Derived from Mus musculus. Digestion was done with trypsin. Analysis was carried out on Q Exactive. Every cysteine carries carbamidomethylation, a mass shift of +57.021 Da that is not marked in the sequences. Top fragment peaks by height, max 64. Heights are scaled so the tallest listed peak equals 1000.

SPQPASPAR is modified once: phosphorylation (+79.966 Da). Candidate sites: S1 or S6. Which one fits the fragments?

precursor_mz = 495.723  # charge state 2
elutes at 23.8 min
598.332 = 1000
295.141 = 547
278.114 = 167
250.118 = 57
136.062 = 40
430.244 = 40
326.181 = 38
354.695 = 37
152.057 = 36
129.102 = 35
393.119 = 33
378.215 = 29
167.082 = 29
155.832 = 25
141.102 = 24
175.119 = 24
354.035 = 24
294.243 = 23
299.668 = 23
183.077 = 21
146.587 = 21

It is on S1, making the peptide S[Phospho]PQPASPAR. There is a fit between b3 at 393.119, y4 at 430.244 and y6 at 598.332 and S1, and none between b3 at 393.119, y4 at 430.244 and y6 at 598.332 and S6.

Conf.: 0.98
Peak annotations: {"y1": 175.119, "y4": 430.244, "y6": 598.332, "y6²⁺": 299.668, "b3": 393.119, "y3-NH3": 326.181, "y7-H2O²⁺": 354.695, "b2-H3PO4": 167.082, "b3-H3PO4": 295.141}